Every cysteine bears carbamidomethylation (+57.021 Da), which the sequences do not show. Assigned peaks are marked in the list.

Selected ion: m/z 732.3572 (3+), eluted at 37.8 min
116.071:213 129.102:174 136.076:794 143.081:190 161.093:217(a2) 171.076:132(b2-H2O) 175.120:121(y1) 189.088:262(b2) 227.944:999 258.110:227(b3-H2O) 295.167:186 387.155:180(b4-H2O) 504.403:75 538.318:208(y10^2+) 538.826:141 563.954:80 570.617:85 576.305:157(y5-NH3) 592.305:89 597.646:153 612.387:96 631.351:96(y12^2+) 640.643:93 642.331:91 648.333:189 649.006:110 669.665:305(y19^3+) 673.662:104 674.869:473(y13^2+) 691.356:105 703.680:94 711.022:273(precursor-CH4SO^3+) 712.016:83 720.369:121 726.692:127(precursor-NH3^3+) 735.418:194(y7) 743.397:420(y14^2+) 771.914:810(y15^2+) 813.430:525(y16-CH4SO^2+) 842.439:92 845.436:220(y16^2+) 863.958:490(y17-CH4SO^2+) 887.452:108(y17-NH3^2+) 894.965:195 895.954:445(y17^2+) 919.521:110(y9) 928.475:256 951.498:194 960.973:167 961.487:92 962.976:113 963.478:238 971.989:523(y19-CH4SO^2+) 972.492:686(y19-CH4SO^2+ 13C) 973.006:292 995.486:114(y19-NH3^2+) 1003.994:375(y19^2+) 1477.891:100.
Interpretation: STSETM(ox)GHSADRLAAAFAISR
Chance of being right: 0.99
Formula: C90H147N29O33S; Cleavages seen: 11 of 20; Precursor neutral mass: 2194.050 Da; Termini: one end was not made by the enzyme; Order not fixed by the main ion series: S1-T2, S3-E4, A10-D11, L13-A14, A15-S20

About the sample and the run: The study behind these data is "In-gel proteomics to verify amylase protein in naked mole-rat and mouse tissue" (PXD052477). Species listed for the study: Mus musculus and Heterocephalus glaber. Conditions of this sample: extract: in-gel tryptic digest. Digestion of the proteins employed trypsin. Measured on Orbitrap Exploris 480 (HCD).